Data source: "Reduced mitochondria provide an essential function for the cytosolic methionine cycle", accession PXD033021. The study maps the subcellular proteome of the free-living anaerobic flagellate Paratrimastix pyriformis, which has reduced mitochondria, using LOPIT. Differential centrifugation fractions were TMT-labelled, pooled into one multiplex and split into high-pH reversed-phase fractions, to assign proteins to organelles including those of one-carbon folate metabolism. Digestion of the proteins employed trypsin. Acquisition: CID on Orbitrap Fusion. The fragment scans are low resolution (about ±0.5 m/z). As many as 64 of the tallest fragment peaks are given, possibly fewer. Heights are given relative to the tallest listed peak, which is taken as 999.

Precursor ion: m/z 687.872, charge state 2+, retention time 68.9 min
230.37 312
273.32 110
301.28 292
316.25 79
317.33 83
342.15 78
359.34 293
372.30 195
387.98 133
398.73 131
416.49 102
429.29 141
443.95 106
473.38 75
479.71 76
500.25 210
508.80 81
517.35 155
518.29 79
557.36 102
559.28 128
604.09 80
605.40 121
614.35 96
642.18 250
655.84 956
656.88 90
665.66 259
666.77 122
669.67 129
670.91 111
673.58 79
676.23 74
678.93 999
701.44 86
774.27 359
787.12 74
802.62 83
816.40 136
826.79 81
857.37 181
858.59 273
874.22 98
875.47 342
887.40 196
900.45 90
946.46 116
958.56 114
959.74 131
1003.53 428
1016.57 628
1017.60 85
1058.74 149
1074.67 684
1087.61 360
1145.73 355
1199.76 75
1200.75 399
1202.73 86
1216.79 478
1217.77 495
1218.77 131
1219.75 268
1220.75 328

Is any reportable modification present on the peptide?
Yes, it is modified: a TMT 6/10/11-plex tag on the N-terminus and carbamidomethylation on C7.

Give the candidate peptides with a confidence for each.
1. [+229.1629]-AAGAGGC[+57.0215]LEAIR, 99%

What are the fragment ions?
678.93 → prec-18(2+)
1074.67 → y11
1016.57 → b9
1003.53 → y10
1200.75 → b11
1087.61 → b10
875.47 → y8
359.34 → y3
301.28 → b1
500.25 → b4
887.40 → b8
372.30 → b2
429.29 → b3
946.46 → y9
273.32 → a1
557.36 → b5
614.35 → b6
1017.60 → b9 iso1
342.15 → y3-17

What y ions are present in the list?
y3, y8, y9, y10 and y11.